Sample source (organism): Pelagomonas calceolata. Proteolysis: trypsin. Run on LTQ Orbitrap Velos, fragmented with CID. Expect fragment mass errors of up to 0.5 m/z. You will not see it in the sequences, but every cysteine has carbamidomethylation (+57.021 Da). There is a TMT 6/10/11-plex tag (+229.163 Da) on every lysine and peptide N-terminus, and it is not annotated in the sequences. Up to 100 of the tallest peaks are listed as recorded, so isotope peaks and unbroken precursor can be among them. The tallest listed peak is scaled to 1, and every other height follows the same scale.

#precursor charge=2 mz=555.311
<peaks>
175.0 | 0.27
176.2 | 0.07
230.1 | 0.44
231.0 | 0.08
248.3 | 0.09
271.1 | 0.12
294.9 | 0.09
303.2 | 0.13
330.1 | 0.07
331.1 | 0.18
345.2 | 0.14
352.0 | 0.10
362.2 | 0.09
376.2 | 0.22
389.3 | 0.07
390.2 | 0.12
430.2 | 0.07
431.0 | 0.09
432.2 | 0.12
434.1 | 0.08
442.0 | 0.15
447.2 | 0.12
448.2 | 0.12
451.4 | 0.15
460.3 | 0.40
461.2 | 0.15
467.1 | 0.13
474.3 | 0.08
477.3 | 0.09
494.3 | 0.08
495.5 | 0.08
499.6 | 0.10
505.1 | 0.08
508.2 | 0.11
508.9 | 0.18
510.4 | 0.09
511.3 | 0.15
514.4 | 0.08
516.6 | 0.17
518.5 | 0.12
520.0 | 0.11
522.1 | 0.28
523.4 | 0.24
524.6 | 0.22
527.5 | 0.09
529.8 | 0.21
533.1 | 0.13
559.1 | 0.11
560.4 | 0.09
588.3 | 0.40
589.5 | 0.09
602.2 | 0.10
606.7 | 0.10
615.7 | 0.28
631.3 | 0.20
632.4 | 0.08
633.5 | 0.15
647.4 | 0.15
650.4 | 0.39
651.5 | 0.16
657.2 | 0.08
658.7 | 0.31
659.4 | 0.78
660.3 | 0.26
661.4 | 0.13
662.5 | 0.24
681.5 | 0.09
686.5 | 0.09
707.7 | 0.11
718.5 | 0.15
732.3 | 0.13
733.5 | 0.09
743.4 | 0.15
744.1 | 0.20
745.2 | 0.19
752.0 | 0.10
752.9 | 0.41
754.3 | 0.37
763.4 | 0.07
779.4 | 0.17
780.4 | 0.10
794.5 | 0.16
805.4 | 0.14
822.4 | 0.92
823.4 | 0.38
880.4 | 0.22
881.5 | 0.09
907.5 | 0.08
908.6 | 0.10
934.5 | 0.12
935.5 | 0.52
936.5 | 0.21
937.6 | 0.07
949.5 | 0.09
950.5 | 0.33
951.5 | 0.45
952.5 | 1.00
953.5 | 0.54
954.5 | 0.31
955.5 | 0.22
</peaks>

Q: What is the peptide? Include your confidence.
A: TEQAYLR (prob. 99%)

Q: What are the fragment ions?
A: 822.4 b5; 659.4 b4; 935.5 b6; 460.3 b2; 588.3 b3; 650.4 y5; 823.4 b5 13C; 175.0 y1; 660.3 b4 13C; 936.5 b6 13C; 331.1 b1; 779.4 y6; 651.5 y5 13C; 461.2 b2 13C; 805.4 b5-NH3; 303.2 a1; 432.2 a2; 780.4 y6 13C; 589.5 b3 13C; 434.1 y3-NH3; 907.5 a6

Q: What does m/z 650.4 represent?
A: You are looking at y5 at m/z 650.4, which corresponds to the last 5 residues (QAYLR), charge 1+.

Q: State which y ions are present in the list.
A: y1, y5 and y6.